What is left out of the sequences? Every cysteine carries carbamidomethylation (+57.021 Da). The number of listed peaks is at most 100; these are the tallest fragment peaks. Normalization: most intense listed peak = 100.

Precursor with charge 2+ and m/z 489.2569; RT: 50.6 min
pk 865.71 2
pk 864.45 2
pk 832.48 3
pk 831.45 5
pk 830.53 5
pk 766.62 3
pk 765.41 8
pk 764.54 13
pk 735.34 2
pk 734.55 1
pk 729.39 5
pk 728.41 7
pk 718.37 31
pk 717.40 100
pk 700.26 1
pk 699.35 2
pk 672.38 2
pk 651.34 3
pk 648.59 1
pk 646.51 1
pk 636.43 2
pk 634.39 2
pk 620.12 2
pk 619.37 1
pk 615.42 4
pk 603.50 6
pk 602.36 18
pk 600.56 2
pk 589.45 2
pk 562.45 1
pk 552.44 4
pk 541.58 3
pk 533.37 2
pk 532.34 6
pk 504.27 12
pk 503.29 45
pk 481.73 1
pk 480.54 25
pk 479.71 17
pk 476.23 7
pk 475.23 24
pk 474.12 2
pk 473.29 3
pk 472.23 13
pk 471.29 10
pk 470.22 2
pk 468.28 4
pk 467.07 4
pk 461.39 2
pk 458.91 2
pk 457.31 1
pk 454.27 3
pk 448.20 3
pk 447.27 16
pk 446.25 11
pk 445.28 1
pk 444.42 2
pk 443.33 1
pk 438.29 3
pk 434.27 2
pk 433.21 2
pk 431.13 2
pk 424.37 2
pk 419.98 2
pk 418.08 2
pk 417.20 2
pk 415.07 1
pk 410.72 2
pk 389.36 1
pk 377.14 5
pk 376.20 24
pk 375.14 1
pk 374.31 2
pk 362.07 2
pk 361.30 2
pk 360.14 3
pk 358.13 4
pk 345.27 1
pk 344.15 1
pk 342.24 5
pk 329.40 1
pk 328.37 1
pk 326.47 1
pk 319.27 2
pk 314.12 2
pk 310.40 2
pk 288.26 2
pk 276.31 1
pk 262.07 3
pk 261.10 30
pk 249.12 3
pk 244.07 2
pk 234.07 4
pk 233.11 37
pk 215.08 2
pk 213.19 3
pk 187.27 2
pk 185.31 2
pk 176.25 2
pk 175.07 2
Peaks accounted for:
446.25 → y5+
503.29 → y6+
602.36 → y7+
717.40 → y8+
830.53 → y9+
376.20 → b3+
475.23 → b4+
532.34 → b5+
589.45 → b6+
831.45 → b9+
358.13 → b3-H2O+
233.11 → a2+
447.27 → a4+
261.10 → y2+ or b2+
480.54 → precursor-H2O++
377.14 → b3+ isotope
476.23 → b4+ isotope
504.27 → y6+ isotope
533.37 → b5+ isotope
603.50 → y7+ isotope
718.37 → y8+ isotope
832.48 → b9+ isotope
Matches:
1. FLDVGGGANK (99%)
Modified residues: none | Calculated monoisotopic mass: 976.4978 Da | Error: +1.5 ppm | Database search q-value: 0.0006 | Source protein: Succinate--CoA ligase [ADP-forming] subunit beta (sucC, Q1D6I9) | Taxon: Myxococcus xanthus | Neutral mass: 976.499 Da

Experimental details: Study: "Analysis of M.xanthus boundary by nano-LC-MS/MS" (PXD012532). The sample was taken from Myxococcus xanthus DK 1622. Proteomics of Myxococcus xanthus colony boundaries formed between wild-type DK1622 and the incompatible immunity mutant ΔMXAN_0049 on agar plates. Cells from the boundary zone are compared with cells from non-boundary interaction zones (DK1622 against DK1622 and ΔMXAN_0049 against ΔMXAN_0049), with three biological replicates each. Conditions of this sample: strain: DK1622; material: colony cells from interaction zone; medium: CTT agar (1.5%); pairing: wild type with wild type (non-boundary); genotype: wild type. The digesting enzyme was trypsin. Data were collected with CID fragmentation on LTQ Orbitrap Velos. Fragment m/z values are accurate only to about 0.5.